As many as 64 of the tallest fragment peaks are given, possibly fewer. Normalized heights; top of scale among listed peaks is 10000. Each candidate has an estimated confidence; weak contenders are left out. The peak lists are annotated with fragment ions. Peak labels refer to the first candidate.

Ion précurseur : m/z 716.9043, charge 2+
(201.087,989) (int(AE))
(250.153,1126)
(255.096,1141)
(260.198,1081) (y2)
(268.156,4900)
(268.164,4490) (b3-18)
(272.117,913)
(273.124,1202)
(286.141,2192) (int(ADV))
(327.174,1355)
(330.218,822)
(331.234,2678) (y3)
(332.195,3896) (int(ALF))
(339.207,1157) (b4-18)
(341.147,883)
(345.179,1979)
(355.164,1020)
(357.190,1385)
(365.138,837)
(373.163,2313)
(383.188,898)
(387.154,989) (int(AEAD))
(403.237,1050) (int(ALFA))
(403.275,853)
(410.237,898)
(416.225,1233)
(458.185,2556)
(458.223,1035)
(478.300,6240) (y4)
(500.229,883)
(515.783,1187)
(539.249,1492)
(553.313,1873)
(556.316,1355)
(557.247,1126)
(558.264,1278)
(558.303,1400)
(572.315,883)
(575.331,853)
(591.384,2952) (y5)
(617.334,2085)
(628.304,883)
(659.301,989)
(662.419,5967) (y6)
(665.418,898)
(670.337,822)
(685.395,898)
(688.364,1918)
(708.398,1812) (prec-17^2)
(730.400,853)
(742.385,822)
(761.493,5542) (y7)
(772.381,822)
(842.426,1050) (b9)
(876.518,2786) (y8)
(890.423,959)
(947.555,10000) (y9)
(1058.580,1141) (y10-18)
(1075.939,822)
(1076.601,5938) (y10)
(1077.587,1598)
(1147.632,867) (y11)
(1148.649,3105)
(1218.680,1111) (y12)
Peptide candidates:
1. LTAAEADVALFALK	very strong, 99%
Mods: none
Formula: C66H109N15O20
Monoisotopic mass: 1431.7973 Da
Protein match: HTH luxR-type domain-containing protein (CCNA_03016, A0A0H3CC44)
Precursor neutral mass: 1431.794 Da

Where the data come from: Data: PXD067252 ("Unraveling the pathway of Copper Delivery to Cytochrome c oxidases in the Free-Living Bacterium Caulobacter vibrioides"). The sample originates from Caulobacter vibrioides NA1000. Conditions of this sample: strain: NA1000; material: whole cells. The digest was prepared with trypsin. Acquired on timsTOF Pro.